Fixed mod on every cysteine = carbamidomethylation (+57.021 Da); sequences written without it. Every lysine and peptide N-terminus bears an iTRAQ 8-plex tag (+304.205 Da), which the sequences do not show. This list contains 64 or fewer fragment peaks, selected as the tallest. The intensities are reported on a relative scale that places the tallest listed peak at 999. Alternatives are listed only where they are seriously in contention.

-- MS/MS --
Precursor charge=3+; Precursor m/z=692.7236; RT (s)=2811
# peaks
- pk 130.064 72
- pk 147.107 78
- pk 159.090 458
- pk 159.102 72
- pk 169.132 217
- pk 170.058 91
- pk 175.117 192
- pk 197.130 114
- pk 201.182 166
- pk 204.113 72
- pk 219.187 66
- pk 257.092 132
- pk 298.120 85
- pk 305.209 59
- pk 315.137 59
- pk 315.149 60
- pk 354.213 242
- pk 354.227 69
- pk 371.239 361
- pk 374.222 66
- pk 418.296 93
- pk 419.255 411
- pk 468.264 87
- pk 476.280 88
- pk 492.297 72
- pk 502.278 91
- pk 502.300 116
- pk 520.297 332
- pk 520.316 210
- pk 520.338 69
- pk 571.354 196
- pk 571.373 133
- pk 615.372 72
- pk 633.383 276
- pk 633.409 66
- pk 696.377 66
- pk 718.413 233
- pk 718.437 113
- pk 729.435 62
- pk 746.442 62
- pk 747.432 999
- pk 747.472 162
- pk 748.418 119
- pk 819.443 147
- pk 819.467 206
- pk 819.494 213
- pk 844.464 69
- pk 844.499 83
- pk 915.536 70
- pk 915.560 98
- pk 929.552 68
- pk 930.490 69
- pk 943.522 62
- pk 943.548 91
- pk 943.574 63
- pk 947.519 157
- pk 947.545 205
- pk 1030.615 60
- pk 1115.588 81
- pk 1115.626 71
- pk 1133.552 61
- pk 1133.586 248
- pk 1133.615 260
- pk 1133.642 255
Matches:
* NTLNPVWQTFSIPVR, 0.99
Mods: only the fixed ones
Molecular formula: C89[13C]7H150N25[15N]O25
Error: +0.9 ppm
Intensity explained: 52%
Backbone bonds with an ion: 12 of 14
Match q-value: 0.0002
Protein match: Copine 5 (CPNE5, A0ABI7Z1I8)
Protein's organism: Felis catus
Measured neutral mass: 2075.149 Da
Assignments:
b4	747.432
immonium W	159.090
b1	419.255
y3	371.239
b2	520.297
b3	633.383
y9	1133.615
y3-NH3	354.213
y6	718.413
y7	819.467
y5	571.354
y1	175.117
y8	947.519
b2-H2O	502.300
b6	943.548
b5	844.499
y9-H2O	1115.588
b3-H2O	615.372
y8-NH3	930.490
cleaved tag	305.209

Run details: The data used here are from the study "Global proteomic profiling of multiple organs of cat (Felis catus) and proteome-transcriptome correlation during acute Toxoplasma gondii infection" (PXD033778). The sample was prepared from Felis catus. Sample conditions: time: 7 days post-infection. Proteolytic enzyme: trypsin. The instrument used was TripleTOF 5600.